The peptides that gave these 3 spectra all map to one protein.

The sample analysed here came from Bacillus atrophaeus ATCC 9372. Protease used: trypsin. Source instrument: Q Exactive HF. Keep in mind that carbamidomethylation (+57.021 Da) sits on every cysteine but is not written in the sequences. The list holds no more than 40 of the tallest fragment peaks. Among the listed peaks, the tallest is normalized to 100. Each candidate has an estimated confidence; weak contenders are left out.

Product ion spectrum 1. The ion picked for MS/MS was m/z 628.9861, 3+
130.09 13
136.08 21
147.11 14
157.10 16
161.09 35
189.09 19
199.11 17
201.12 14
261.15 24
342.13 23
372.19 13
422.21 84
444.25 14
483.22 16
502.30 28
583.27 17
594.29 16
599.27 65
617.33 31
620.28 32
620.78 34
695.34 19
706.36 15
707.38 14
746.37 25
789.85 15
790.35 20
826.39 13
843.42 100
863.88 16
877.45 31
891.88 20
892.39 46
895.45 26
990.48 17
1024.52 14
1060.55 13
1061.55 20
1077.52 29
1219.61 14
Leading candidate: TSQLQHLSFPEDIQNK - 99%
Peak labels: 130.09 [y1-17], 147.11 [y1], 161.09 [a2], 189.09 [b2], 201.12 [int(LS)], 261.15 [y2], 342.13 [int(PED)], 372.19 [y3-17], 422.21 [y7(2+)], 502.30 [y4], 583.27 [int(PEDIQ)], 617.33 [y5], 695.34 [b6], 746.37 [y6], 826.39 [y7-17], 843.42 [y7], 877.45 [b8-18], 895.45 [b8], 990.48 [y8], 1024.52 [b9-18], 1077.52 [y9]

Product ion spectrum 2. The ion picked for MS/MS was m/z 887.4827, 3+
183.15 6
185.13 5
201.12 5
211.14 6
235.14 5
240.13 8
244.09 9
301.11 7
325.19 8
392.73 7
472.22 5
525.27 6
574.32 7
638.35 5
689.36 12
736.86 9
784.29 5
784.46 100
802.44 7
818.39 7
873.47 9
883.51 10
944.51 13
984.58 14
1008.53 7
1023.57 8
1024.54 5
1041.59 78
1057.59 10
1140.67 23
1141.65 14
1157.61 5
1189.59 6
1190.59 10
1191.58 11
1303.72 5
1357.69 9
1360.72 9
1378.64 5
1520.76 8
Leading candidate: AKEGFGVIAAINEGYVGTVPLNEALK - 99%
Peak labels: 183.15 [int(PL-28)], 185.13 [int(IA)], 201.12 [int(TV)], 211.14 [int(PL)], 244.09 [int(NE)], 301.11 [int(NEG)], 325.19 [int(PLN)], 392.73 [y7(2+)], 525.27 [int(PLNEA)], 574.32 [y5], 638.35 [int(PLNEAL)], 689.36 [b7], 784.46 [y7], 802.44 [b8], 873.47 [b9], 883.51 [y8], 944.51 [b10], 984.58 [y9], 1023.57 [y10-18], 1041.59 [y10], 1057.59 [b11], 1140.67 [y11], 1157.61 [y23-18(2+)], 1303.72 [y12], 1357.69 [b14], 1360.72 [y13], 1520.76 [b15]

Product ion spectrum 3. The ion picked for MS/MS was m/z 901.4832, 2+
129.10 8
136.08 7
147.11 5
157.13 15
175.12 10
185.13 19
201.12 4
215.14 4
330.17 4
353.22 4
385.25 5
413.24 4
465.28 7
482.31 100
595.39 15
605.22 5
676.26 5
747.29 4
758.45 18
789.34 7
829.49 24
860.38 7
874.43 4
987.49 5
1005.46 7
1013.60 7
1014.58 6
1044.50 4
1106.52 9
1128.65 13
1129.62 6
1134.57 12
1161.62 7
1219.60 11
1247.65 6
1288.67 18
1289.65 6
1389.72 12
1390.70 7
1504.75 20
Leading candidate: ALIDTCDLAAYIPPLR - 99%
Peak labels: 136.08 [imm. Y], 157.13 [a2], 175.12 [y1], 185.13 [b2], 385.25 [y3], 413.24 [b4], 465.28 [y4-17], 482.31 [y4], 595.39 [y5], 758.45 [y6], 789.34 [b7], 829.49 [y7], 1013.60 [y9], 1044.50 [b10], 1128.65 [y10], 1288.67 [y11], 1389.72 [y12], 1504.75 [y13]

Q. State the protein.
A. Nitric-oxide reductase (BATR1942_08365, A0ABM5LXN6).

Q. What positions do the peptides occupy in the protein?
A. TSQLQHLSFPEDIQNK (2-17), AKEGFGVIAAINEGYVGTVPLNEALK (168-193), ALIDTCDLAAYIPPLR (253-268).

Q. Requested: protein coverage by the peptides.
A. Residues covered: 58; residues in the protein: 296; coverage: 20%.